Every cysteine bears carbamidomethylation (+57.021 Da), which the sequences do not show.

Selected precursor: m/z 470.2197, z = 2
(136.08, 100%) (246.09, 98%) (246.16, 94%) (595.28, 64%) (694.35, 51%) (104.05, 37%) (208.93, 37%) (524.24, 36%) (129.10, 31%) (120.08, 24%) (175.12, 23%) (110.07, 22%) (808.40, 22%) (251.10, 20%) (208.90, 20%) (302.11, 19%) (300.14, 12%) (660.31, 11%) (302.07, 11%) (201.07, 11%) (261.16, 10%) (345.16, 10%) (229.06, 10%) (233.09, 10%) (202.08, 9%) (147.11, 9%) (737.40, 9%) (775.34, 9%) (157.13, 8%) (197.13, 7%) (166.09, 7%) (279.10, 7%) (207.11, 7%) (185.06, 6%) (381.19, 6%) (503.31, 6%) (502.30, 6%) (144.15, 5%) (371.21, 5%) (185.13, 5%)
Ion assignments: 136.08 -> Imm-Y, 246.09 -> b2, 246.16 -> y2, 595.28 -> y5, 694.35 -> y6, 104.05 -> Imm-M, 524.24 -> y4, 175.12 -> y1, 808.40 -> y7, 251.10 -> internal YD-28, 345.16 -> b3, 229.06 -> b2-17, 279.10 -> internal YD
Match: MNVAYDAR
Probability correct: 0.99
Alternatives: none
Monoisotopic mass: 938.4280 Da
Share of listed intensity explained: 64%
Bonds covered: 6 of 7
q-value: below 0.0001
From protein: Copper-exporting P-type ATPase (BSQ49_02145, A0A3S6QMI9)
Location: 42-49
Species: Liquorilactobacillus hordei

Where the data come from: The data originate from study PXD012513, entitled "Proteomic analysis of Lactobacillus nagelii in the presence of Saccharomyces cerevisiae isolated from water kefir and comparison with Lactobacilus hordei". Recorded for this sample: organism: Liquorilactobacillus hordei; strain: TMW 1.1822; material: whole culture cells; treatment: none (single culture); time: 10 hour; medium: water kefir medium. The digestion used trypsin. How were the spectra acquired? On Q Exactive HF, using HCD.